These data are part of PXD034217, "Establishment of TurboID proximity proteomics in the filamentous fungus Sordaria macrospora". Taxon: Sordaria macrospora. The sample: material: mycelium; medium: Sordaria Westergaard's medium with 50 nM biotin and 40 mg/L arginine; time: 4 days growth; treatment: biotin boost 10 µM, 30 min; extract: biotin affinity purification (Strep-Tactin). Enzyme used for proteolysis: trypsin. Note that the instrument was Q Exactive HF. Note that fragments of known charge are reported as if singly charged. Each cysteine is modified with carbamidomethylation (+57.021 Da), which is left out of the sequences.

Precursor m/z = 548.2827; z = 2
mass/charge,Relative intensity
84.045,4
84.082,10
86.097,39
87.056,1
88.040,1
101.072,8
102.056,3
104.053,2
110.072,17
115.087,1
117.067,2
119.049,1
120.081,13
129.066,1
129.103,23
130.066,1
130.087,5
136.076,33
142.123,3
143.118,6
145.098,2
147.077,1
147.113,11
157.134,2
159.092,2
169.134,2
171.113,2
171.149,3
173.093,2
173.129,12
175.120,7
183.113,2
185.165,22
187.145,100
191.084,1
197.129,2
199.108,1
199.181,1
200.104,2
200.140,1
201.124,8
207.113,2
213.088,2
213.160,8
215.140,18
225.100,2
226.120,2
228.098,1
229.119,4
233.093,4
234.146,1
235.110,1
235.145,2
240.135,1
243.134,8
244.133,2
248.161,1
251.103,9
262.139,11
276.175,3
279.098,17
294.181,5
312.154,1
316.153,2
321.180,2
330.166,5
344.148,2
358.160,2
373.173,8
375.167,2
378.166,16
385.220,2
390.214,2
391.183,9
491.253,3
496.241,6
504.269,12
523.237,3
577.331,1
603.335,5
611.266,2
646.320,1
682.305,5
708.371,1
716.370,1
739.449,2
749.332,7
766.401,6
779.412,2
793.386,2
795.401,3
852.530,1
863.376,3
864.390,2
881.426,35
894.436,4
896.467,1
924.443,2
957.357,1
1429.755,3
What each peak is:
ion	m/z
immonium E-18	84.045
immonium K-17	84.082
immonium L/I	86.097
immonium D	88.040
immonium E	102.056
y1-18	129.103
y1-17	130.087
immonium Y	136.076
y1	147.113
internal VI-28	185.165
a2	187.145
b2-18	197.129
internal ID-28	201.124
internal VI	213.160
b2	215.140
internal ID	229.119
internal IE	243.134
y2-18	244.133
internal DY-28	251.103
y2	262.139
internal DY	279.098
b3-18	312.154
b3	330.166
internal IED	358.160
y3-18	373.173
internal DYV	378.166
y3	391.183
internal IDYV	491.253
y4	504.269
y5	603.335
y6	766.401
y7	881.426
Candidates, best first:
1. TIDYVIEDK (near certain, 99%)
Chemical formula: C49H78N10O18
Error: +1.2 ppm
Source protein: Aminotransferase class V domain-containing protein (SMACR_07302, A0A8S8ZNT8)
Neutral mass: 1094.551 Da
Residues whose order the peaks leave open: T1-I2